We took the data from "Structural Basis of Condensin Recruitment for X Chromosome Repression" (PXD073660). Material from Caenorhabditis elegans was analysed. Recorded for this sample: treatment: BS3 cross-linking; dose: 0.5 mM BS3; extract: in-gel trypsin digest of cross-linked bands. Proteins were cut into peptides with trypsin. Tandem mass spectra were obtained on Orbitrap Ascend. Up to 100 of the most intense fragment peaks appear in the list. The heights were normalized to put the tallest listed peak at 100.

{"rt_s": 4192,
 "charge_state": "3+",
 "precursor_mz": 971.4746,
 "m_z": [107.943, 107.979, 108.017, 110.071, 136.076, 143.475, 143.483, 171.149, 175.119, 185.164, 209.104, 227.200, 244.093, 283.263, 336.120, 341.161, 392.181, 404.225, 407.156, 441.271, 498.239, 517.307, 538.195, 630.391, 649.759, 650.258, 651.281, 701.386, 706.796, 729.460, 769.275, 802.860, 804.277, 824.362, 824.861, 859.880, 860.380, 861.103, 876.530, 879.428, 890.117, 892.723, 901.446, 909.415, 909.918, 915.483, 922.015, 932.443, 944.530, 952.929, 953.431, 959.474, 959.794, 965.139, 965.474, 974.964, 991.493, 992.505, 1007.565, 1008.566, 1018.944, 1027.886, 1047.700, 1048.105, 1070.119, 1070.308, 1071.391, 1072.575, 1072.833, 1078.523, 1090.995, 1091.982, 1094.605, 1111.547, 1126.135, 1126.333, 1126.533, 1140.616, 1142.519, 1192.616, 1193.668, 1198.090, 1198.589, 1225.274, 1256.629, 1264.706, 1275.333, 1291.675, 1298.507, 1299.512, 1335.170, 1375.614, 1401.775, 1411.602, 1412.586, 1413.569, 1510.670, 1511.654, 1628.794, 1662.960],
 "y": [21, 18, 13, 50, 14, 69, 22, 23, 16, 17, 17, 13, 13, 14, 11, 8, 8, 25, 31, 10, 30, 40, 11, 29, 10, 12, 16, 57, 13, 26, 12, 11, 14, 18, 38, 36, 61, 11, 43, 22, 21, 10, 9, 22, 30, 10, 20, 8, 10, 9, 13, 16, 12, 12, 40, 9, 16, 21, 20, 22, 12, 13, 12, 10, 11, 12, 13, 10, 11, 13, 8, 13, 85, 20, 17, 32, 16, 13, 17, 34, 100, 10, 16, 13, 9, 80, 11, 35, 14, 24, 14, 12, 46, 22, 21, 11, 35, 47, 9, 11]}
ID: unidentified
Neutral mass: 2911.402 Da